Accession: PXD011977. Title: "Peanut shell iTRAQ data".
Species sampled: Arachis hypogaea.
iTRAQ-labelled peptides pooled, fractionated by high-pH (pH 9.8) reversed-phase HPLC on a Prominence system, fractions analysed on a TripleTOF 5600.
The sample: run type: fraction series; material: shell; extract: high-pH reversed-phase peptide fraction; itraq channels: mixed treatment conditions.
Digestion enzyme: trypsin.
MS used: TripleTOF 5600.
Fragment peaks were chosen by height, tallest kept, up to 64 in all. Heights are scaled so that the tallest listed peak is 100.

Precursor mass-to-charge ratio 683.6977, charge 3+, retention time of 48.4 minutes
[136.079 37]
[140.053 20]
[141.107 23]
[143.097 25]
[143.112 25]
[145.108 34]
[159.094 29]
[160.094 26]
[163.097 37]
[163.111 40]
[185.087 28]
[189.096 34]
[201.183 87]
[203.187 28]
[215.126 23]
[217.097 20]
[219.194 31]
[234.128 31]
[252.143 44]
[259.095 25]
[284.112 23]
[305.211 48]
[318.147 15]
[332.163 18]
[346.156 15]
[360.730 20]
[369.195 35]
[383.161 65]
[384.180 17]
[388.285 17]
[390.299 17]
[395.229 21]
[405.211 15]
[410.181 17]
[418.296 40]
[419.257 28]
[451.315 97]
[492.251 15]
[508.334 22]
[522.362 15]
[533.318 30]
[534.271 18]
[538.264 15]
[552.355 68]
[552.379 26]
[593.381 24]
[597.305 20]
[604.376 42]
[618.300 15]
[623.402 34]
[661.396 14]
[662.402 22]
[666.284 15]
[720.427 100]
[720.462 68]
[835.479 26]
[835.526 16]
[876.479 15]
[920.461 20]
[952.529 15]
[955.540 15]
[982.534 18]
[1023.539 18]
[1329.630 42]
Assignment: unidentified
Observed mass: 2048.071 Da